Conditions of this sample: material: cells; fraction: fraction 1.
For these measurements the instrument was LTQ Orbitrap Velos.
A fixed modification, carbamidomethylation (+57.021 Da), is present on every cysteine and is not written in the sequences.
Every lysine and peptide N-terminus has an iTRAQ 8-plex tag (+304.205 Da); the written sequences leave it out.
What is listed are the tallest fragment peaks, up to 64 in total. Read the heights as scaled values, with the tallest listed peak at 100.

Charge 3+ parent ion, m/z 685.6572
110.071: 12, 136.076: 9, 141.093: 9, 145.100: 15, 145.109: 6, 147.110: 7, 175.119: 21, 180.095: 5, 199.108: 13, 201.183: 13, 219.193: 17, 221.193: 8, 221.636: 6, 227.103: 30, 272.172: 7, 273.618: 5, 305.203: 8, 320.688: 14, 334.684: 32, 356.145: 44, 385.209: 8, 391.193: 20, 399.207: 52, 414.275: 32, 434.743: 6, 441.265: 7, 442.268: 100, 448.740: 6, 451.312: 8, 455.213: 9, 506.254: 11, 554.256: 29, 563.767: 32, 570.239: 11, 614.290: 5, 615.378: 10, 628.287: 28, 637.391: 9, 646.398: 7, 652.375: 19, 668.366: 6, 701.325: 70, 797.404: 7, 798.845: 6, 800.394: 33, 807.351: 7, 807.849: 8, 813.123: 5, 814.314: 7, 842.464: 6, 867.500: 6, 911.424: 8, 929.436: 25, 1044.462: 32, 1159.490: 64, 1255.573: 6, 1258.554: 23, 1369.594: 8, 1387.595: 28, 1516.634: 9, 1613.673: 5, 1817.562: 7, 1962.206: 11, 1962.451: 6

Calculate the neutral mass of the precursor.
2053.950 Da, obtained as 3 × (m/z − 1.00728).

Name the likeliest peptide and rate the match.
{"HPEEVDDEVFYSER": "confident"}

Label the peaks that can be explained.
110.071 → immonium H
136.076 → immonium Y
175.119 → y(1)+
199.108 → PE-CO internal
221.636 → b(1)++
227.103 → PE internal
334.684 → b(3)++
356.145 → PEE internal
391.193 → y(3)+
399.207 → b(4)++
414.275 → a(1)+
442.268 → b(1)+
448.740 → b(5)++
455.213 → PEEV internal
506.254 → b(6)++
554.256 → y(4)+
563.767 → b(7)++
570.239 → PEEVD internal
628.287 → b(8)++
668.366 → b(3)+
701.325 → y(5)+
797.404 → b(4)+
798.845 → y(13)-NH3++
800.394 → y(6)+
807.351 → y(13)++
807.849 → y(13)++ isotope
911.424 → y(7)-H2O+
929.436 → y(7)+
1044.462 → y(8)+
1159.490 → y(9)+
1255.573 → b(8)+
1258.554 → y(10)+
1369.594 → y(11)-H2O+
1387.595 → y(11)+
1516.634 → y(12)+
1613.673 → y(13)+

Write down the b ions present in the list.
b1, b3, b4, b5, b6, b7 and b8.

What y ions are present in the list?
y1, y3, y4, y5, y6, y7, y8, y9, y10, y11, y12 and y13.

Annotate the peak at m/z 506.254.
That peak, m/z 506.254, is b(6)++: the first 6 residues (HPEEVD), charge 2+.

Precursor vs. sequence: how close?
The deviation from the calculated m/z of 685.6585 is -1.8 ppm.